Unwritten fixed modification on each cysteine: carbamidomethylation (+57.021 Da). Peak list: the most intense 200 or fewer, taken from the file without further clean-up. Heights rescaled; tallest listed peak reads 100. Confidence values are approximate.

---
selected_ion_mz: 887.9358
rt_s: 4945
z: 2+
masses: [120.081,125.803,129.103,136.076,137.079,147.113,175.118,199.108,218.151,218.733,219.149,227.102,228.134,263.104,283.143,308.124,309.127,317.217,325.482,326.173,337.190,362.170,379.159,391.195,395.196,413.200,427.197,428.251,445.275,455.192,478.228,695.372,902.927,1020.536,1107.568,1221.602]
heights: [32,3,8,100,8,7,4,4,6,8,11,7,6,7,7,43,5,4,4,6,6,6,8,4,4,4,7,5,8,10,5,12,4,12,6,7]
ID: SGYFVNSPEVSYQVAK 0.99
Molecular formula: C81H119N19O26
Matched intensity: 84%
Cleavages seen: 10 of 15
Source protein: Exported protein (PMI1199, B4ETS9)
Organism: Proteus mirabilis
Termini: one end was not made by the enzyme
Fragment ions: 120.081 Imm-F, 129.103 y1-H2O, 136.076 Imm-Y, 137.079 Imm-Y M+1, 147.113 y1, 199.108 internal PE-CO, 218.151 y2, 227.102 internal PE, 228.134 internal QV, 308.124 b3, 309.127 b3 M+1, 317.217 y3, 326.173 internal PEV, 379.159 internal SYQ, 391.195 internal YQV, 413.200 internal SPEV, 427.197 a4, 428.251 y4-NH3, 445.275 y4, 455.192 b4, 478.228 internal VSYQ, 695.372 y6, 1020.536 y9, 1107.568 y10, 1221.602 y11

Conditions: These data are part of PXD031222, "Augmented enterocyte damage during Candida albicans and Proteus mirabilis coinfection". The study covers Candida albicans and Proteus mirabilis HI4320. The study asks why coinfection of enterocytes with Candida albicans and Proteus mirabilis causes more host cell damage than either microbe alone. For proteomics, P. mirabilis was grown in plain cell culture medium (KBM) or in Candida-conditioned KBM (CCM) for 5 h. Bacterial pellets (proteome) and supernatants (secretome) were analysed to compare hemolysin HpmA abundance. Recorded for this sample: strain: HI4320; medium: KBM cell culture medium; treatment: none (unconditioned medium); time: 5 h. The proteins were cleaved with trypsin. What were the spectra measured on? Q Exactive HF.